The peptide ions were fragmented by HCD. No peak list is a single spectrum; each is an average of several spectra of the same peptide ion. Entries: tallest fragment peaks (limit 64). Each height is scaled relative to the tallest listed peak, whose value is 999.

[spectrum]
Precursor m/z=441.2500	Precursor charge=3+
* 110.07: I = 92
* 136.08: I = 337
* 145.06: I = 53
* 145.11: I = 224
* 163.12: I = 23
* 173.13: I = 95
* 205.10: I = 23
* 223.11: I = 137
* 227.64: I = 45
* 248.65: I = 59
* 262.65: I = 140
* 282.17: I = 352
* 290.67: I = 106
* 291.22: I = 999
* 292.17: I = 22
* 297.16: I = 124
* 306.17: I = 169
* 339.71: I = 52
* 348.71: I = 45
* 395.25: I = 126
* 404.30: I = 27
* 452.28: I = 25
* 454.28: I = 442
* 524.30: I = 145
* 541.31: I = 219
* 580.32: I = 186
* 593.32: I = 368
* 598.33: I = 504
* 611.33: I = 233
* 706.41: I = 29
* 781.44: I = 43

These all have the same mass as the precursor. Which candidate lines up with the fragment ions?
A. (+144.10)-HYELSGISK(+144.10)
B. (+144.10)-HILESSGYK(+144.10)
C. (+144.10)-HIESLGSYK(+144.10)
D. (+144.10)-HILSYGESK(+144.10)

C, that is, (+144.10)-HIESLGSYK(+144.10). Matched b and y ions stand at 2 for A, 6 for B, 12 for C and 3 for D.

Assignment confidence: confident, 99%
Annotated peaks: 110.07 (Imm-H), 136.08 (Imm-Y), 145.06 (int. GS), 145.11 (cleaved tag), 227.64 (y2^2), 262.65 (b3^2), 282.17 (b1), 290.67 (y4-H2O^2), 291.22 (y1), 297.16 (b4-H2O^2), 306.17 (b4^2), 395.25 (b2), 454.28 (y2), 524.30 (b3), 541.31 (y3), 580.32 (y4-H2O), 593.32 (b4-H2O), 598.33 (y4), 611.33 (b4), 706.41 (b5-H2O), 781.44 (b6)